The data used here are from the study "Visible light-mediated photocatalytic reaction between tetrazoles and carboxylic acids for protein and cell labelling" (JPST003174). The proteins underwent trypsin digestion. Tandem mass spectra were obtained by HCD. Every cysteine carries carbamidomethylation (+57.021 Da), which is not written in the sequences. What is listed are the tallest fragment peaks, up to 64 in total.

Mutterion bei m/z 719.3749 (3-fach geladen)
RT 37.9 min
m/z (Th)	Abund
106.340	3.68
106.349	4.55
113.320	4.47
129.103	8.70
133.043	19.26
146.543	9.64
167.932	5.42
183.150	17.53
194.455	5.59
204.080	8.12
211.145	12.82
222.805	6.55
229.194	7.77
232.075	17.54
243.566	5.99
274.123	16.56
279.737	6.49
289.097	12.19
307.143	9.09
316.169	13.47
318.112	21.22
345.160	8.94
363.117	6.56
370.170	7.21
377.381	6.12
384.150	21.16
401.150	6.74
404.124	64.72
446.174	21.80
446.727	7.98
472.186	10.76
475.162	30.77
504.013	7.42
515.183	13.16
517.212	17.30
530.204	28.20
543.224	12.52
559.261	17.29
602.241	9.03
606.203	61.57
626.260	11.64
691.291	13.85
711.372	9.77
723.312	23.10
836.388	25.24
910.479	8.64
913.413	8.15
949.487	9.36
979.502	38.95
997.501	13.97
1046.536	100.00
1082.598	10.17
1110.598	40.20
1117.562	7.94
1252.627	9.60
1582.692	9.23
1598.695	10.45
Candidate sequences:
- TPDRLQQASLPLLSNTNCK | 99%
PTMs: only the fixed ones
Chemical formula: C90H154N28O31S
Theoretical neutral mass: 2155.1056 Da
Mass error: -1.2 ppm
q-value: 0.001
Measured neutral mass: 2155.103 Da
Specificity: one end was not made by the enzyme
Residues the ladder does not order: T1-P2, D3-Q6, Q7-A8, S14-N17, C18-K19
Fragment annotation:
1046.536  y9
1110.598  b10
979.502  y17++
836.388  y7
723.312  y6
133.043  imm(C(cam))
997.501  b9
1082.598  a10
711.372  b6
949.487  y8
307.143  y2
129.103  y1-H2O
910.479  b8
446.727  b8-H2O++